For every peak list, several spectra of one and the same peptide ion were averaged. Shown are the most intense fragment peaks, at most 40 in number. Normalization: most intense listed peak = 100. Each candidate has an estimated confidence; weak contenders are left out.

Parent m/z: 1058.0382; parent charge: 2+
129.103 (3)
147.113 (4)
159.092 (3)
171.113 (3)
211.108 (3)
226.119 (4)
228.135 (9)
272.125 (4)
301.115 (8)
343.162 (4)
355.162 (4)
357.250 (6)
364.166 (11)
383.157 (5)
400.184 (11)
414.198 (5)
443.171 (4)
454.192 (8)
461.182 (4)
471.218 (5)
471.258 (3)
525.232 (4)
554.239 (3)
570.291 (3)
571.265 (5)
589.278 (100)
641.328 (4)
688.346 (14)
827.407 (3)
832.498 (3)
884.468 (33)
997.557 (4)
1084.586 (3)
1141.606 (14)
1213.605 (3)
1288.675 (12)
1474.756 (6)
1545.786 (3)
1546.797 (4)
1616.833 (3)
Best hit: VQGDVAAWFGSLPVVPQGC(+57.02)K, very strong, 99%
Mods: carbamidomethylation on C19 | Cleavages seen: 14 of 19 | Order not fixed by the main ion series: V1-Q2, G3-D4, P13-V14, P16-Q17, G18-C19
Peaks accounted for:
y1-H2O	129.103
y1	147.113
imm. W	159.092
VA internal	171.113
b2-NH3	211.108
PQ internal	226.119
b2	228.135
GDV internal	272.125
QGD internal	301.115
GDVA internal	343.162
y3	364.166
b4-NH3	383.157
b4	400.184
PQGC(+57.02) internal	443.171
b6	570.291
y5	589.278
b7	641.328
y6	688.346
b8	827.407
y8	884.468
y9	997.557
y10	1084.586
y11	1141.606
b12-H2O	1213.605
y12	1288.675
y13	1474.756
y14	1545.786
y14 isotope	1546.797
y15	1616.833

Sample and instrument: Derived from Escherichia coli. Fragmented using HCD.